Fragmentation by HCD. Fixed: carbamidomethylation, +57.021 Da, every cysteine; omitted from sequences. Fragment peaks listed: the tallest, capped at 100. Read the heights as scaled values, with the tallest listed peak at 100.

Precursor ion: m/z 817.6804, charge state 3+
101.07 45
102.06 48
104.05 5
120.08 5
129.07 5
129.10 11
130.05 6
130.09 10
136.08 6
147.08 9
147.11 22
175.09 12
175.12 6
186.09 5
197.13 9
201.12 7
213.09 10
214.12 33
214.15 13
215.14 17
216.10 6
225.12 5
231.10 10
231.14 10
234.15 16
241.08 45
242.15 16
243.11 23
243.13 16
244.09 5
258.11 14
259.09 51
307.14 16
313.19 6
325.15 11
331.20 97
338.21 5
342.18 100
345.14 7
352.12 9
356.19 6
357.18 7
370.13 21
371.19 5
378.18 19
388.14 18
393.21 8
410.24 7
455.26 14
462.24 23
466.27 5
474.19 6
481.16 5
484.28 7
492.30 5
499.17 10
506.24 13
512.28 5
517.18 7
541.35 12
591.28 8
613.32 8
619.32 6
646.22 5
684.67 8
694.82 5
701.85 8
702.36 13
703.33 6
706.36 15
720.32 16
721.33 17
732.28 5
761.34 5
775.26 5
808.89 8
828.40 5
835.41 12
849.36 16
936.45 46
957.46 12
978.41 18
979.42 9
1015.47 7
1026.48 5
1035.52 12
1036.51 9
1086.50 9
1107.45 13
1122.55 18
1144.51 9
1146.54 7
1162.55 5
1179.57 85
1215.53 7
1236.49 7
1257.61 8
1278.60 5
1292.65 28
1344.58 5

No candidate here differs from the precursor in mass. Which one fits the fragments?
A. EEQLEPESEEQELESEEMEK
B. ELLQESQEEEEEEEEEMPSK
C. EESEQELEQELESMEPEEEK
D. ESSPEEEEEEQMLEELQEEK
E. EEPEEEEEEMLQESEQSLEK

Chosen: B (ELLQESQEEEEEEEEEMPSK).

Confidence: 99%
Ion assignments: 101.07 imm(Q), 102.06 a1, 104.05 imm(M), 129.10 y1-H2O, 130.09 y1-NH3, 147.11 y1, 215.14 a2, 225.12 b2-H2O, 234.15 y2, 243.13 b2, 313.19 y3-H2O, 331.20 y3, 338.21 b3-H2O, 345.14 int QES, 370.13 int EEE-H2O, 371.19 int LQE, 388.14 int EEE, 462.24 y4, 466.27 b4-H2O, 474.19 int ESQE, 484.28 b4, 517.18 int EEEE, 591.28 y5, 613.32 b5, 720.32 y6, 828.40 b7, 849.36 y7, 957.46 b8, 978.41 y8, 1086.50 b9, 1107.45 y9, 1215.53 b10, 1236.49 y10, 1344.58 b11